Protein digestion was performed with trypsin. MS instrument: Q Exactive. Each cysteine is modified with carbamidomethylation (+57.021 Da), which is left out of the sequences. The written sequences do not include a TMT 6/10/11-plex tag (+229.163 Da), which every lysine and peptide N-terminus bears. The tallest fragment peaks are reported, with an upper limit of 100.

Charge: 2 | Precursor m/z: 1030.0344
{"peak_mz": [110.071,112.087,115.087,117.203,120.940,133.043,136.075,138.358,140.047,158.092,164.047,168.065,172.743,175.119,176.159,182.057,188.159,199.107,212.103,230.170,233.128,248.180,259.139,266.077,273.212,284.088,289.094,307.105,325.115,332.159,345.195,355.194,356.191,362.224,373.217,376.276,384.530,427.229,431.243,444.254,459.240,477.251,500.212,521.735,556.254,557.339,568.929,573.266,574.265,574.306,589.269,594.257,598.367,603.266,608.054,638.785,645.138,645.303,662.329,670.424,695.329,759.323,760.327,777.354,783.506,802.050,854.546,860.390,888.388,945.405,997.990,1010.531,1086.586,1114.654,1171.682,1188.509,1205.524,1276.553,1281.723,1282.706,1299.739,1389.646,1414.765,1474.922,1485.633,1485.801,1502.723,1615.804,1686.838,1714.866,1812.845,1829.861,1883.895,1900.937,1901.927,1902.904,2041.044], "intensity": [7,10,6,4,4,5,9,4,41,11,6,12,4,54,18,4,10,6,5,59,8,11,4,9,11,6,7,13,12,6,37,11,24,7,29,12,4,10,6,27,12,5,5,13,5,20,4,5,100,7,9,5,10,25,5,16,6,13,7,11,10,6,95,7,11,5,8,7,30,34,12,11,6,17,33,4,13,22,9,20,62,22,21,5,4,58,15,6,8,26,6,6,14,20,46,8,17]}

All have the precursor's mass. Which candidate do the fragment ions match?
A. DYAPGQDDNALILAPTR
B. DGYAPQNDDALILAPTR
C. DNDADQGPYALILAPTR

C, namely DNDADQGPYALILAPTR.

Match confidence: 99%
Peak identities: 574.265 b(3) | 760.327 b(5) | 1299.739 y(12) | 230.170 intact tag | 1485.801 y(14) | 175.119 y(1) | 345.195 b(1) | 945.405 b(7) | 1171.682 y(11) | 888.388 b(6) | 373.217 y(3) | 444.254 y(4) | 1714.866 y(16) | 356.191 y(3)-NH3 | 1276.553 b(10) | 1389.646 b(11) | 1414.765 y(13) | 557.339 y(5) | 1282.706 y(12)-NH3 | 1114.654 y(10) | 1502.723 b(12) | 645.303 b(4) | 1205.524 b(9) | 459.240 b(2) | 158.092 y(1)-NH3 | 670.424 y(6) | 783.506 y(7) | 427.229 y(4)-NH3 | 112.087 immonium R-NH3 | 136.075 immonium Y | 1281.723 y(12)-H2O | 854.546 y(8) | 1686.838 b(14) | 860.390 a(6) | 199.107 internal-PT | 332.159 internal-PYA | 431.243 a(2) | 1615.804 b(13) | 556.254 b(3)-H2O | 259.139 y(2)-NH3 | 1188.509 b(9)-NH3